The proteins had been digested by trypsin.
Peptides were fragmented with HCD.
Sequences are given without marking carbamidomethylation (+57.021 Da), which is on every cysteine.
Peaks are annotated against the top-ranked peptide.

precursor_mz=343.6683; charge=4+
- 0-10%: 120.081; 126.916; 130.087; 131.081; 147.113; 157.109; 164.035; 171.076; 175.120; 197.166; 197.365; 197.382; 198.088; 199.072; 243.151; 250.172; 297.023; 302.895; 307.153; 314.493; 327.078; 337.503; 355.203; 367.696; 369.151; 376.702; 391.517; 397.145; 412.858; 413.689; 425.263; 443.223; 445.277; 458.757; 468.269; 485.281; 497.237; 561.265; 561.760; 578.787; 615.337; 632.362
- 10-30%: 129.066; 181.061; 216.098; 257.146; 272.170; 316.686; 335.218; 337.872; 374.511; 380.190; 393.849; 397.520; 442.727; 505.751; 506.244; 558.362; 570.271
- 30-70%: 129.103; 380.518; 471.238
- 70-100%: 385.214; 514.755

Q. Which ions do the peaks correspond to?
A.
imm F	120.081
b2	129.066
y1-H2O	157.109
y1	175.120
b3-H2O	198.088
b3	216.098
y4^2+	243.151
y6^3+	257.146
y2	272.170
y8^3+	314.493
y5^2+	316.686
y6-NH3^2+	376.702
y6^2+	385.214
SGDH internal	397.145
y7^2+	442.727
y4-NH3	468.269
y8^2+	471.238
y9-H2O^2+	505.751
y9-NH3^2+	506.244
y9^2+	514.755
y10-NH3^2+	570.271
y10^2+	578.787
y5-NH3	615.337
y5	632.362

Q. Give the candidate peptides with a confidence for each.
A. {"GASQSGDHFGRPR": "firm"}

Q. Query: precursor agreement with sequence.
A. Calculated m/z 343.6683 implies an error of +0.1 ppm.

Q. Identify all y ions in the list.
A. y1, y2, y4, y5, y6, y7, y8, y9 and y10.

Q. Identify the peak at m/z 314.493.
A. mz=314.493; ion=y8^3+; description=the last 8 residues (GDHFGRPR), charge 3+